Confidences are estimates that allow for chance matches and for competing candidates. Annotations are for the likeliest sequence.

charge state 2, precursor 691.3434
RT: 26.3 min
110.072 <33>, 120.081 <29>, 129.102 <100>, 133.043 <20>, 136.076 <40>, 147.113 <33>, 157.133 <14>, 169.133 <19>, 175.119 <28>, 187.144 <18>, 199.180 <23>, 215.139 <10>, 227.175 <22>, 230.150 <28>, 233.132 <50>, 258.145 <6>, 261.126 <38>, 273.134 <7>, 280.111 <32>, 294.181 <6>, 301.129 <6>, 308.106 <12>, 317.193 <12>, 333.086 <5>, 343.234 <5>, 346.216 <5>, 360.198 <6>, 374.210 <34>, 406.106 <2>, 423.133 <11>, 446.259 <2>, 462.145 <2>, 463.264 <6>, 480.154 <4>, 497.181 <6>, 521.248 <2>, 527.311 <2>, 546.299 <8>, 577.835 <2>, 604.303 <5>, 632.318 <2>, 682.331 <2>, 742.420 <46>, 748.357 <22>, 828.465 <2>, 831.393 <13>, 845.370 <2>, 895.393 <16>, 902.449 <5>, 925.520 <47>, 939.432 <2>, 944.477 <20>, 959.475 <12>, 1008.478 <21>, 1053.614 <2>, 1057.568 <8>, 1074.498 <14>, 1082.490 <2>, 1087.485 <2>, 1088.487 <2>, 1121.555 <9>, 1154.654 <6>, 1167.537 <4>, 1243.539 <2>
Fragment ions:
| m/z | ion |
|---|---|
| 175.12 | y1 |
| 233.13 | a2 |
| 261.13 | b2 |
| 317.19 | y3 |
| 346.22 | a3 |
| 374.21 | b3 |
| 604.30 | y6 |
| 682.33 | parent-H2O^2 |
| 748.36 | y8 |
| 831.39 | y9-CH4SO |
| 895.39 | y9 |
| 944.48 | y10-CH4SO |
| 1008.48 | y10 |
| 1057.57 | y11-CH4SO |
| 1121.56 | y11 |
Assignment: M[Oxidation]IILM[Oxidation]GSATDAAR - 0.99
Modified residues: oxidation on M1 and oxidation on M5
Formula: C56H100N16O20S2
Mass error: -1.4 ppm
Intensity explained: 30%
Bonds covered: 7 of 12

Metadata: The protein sample was treated with trypsin for digestion. The mass spectrometer used for acquisition was Q Exactive HF.